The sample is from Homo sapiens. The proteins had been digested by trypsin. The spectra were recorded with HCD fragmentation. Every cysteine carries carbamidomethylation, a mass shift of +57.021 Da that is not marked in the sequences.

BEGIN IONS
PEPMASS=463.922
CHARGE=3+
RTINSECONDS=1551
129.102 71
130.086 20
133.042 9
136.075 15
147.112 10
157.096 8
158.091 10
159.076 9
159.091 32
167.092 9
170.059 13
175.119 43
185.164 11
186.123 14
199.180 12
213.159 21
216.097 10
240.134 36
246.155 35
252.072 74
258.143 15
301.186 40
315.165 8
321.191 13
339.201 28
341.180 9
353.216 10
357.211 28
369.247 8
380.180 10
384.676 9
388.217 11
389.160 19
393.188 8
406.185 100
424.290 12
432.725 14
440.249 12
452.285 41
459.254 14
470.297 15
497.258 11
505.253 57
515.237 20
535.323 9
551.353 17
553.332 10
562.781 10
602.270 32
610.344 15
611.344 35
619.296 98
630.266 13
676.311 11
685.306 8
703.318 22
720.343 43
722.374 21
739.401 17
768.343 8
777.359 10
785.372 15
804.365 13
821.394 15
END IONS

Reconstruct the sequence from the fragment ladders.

For the precursor at m/z 463.922 in charge state 3+, the neutral mass is 1388.744 Da.

Reading the y ions from the C-terminus, with water plus a proton (19.018) as the start:
y1 175.119: +156.101 = R
y2 246.155: +71.036 = A
y3 406.185: +160.030 = C(+57.02)
y4 505.253: +99.068 = V
y5 619.296: +114.043 = N
y6 720.343: +101.047 = T
y7 821.394: +101.051 = T
From the last y ion up to MH+: 568.36 = an unread stretch

b series read N-terminus first; origin at a proton (1.007):
b2 258.143: +257.136 = maybe A + W, or E + K, or R + T; order not shown
b3 357.211: +99.068 = V
b4 470.297: +113.086 = L/I

Joining the ladders at b 470.297 and y 821.394: 99.07 = V

Result: [gap 257.136]VLVTTNVCAR, incomplete where a mass is shown. Mass does not tell L from I, so L stands for either.

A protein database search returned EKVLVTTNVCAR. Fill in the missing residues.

EK weighs 257.138, for the gap of 257.136.
Its calculated mass is 1388.745 Da, and the precursor gives 1388.744.

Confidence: 99%
Annotation:
ion	m/z
y3	406.185
y5	619.296
y4	505.253
y6	720.343
y1	175.119
b4-H2O	452.285
b2-H2O	240.134
y2	246.155
y5-NH3	602.270
b3	357.211
b3-H2O	339.201
y6-NH3	703.318
int. VL	213.159
y3-NH3	389.160
b5-H2O	551.353
b4	470.297
y7	821.394
b2	258.143
y7-NH3	804.365
int. VL-CO	185.164
int. TN	216.097
y1-NH3	158.091
imm(C(cam))	133.042
int. TNV	315.165